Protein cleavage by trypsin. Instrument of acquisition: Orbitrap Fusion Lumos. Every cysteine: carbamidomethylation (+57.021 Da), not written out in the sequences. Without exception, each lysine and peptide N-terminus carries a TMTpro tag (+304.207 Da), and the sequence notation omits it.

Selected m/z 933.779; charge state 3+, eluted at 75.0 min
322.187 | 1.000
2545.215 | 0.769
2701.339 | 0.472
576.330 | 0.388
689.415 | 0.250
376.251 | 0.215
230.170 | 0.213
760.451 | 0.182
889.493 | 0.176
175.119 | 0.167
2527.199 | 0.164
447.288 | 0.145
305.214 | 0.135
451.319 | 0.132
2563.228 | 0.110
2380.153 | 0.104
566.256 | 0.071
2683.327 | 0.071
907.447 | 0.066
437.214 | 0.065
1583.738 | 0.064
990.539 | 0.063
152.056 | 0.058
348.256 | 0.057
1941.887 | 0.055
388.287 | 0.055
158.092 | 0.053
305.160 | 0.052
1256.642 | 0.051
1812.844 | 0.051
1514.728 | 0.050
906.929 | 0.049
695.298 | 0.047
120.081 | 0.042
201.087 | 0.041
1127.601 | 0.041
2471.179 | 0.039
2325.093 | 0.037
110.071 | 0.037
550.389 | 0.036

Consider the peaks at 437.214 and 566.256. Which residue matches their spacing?
The gap comes to 129.042. The residue that fits is glutamate (E), residue mass 129.043.

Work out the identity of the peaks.
- imm F, 120.08
- y1-NH3, 158.09
- y1, 175.12
- int AE, 201.09
- y2-NH3, 305.16
- intact tag, 305.21
- y2, 322.19
- a1, 348.26
- b1, 376.25
- y3, 437.21
- b2, 447.29
- y4, 566.26
- b3, 576.33
- b4, 689.42
- y5, 695.30
- b5, 760.45
- b6, 889.49
- y12-H3PO4++, 906.93
- b7, 990.54
- y6, 1127.60
- y7, 1256.64
- y9, 1514.73
- y10-H3PO4, 1583.74
- y12-H3PO4, 1812.84
- y13-H3PO4, 1941.89
- b16-H3PO4, 2380.15

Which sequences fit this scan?
AAELAETQS[Phospho]EEEKEEDFR (99%)

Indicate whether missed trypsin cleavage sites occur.
1 skipped, after K13.

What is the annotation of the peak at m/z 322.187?
m/z 322.187 is y2: the last 2 residues (FR), charge 1+.

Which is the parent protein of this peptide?
WD repeat and HMG-box DNA-binding protein 1 (Wdhd1, P59328), residues 813 to 830.

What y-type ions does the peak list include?
y1, y2, y3, y4, y5, y6, y7 and y9.